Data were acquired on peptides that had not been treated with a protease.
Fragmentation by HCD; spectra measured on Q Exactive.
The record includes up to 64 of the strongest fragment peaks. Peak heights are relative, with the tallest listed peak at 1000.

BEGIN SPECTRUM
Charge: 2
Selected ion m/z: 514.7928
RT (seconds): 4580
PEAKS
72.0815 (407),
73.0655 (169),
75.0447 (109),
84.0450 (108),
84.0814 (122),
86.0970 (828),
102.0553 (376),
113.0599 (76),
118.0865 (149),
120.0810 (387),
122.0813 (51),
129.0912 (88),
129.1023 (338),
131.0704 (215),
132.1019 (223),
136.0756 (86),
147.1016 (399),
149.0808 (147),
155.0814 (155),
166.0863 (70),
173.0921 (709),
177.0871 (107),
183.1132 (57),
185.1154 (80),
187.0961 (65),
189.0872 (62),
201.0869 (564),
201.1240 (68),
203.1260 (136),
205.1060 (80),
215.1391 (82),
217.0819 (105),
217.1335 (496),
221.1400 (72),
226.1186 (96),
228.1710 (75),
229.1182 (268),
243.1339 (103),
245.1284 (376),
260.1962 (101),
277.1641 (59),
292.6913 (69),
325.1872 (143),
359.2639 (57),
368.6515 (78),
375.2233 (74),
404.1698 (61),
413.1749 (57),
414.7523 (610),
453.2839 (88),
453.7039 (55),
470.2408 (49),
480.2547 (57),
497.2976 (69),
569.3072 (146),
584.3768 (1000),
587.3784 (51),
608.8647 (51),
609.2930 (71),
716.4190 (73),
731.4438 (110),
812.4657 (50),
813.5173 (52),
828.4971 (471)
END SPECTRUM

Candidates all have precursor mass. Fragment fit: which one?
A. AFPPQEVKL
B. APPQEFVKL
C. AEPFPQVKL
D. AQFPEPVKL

C: AEPFPQVKL.

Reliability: very strong, 99%
Marked peaks: 72.0815 (immonium V), 84.0450 (immonium E-H2O), 84.0814 (immonium K-NH3), 86.0970 (immonium L/I), 102.0553 (immonium E), 120.0810 (immonium F), 132.1019 (y1), 173.0921 (a2), 201.0869 (b2), 217.1335 (int(PF-CO)), 226.1186 (int(PQ)), 228.1710 (int(VK)), 245.1284 (int(PF)), 260.1962 (y2), 292.6913 (y5²⁺), 325.1872 (int(PQV)), 359.2639 (y3), 414.7523 (y7²⁺), 453.2839 (int(PQVK)), 470.2408 (int(PFPQ)), 569.3072 (int(PFPQV)), 584.3768 (y5), 731.4438 (y6), 828.4971 (y7)